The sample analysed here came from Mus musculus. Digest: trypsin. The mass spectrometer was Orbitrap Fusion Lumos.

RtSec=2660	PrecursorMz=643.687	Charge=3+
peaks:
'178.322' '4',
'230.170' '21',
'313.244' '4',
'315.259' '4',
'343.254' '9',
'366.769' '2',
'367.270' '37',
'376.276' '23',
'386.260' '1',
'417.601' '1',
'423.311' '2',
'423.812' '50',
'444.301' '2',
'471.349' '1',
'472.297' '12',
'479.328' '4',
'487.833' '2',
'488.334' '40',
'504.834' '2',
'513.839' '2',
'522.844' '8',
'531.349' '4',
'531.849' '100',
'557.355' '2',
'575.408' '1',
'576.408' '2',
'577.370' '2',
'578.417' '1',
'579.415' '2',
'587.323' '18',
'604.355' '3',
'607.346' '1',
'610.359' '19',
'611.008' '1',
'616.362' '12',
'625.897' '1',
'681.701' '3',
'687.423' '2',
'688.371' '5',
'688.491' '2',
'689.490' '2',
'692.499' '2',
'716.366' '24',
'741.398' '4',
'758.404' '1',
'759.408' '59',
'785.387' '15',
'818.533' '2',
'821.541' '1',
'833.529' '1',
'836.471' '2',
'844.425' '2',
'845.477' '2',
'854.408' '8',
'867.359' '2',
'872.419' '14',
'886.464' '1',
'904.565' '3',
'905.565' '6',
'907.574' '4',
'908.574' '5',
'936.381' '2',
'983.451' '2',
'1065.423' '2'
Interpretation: [+229.1629]-LEDEC[+47.9847]SELK[+229.1629]K[+229.1629]
Probability: 90%
Could also be: nothing close
Calculated mass: 1928.0381 Da; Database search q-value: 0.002; Residues whose order the peaks leave open: none
Marked peaks:
tag ion	230.170
a1	315.259
b1	343.254
y2²⁺	367.270
y1	376.276
y3²⁺	423.812
a2	444.301
int LK[+229.1629]	471.349
b2	472.297
y4-H2O²⁺	479.328
y4²⁺	488.334
y5-H2O²⁺	522.844
y5²⁺	531.849
b3	587.323
y6²⁺	607.346
int SELK[+229.1629]	687.423
a4	688.371
b4	716.366
y9-NH3²⁺	785.387
b5	867.359
b6-H2O	936.381
b7-H2O	1065.423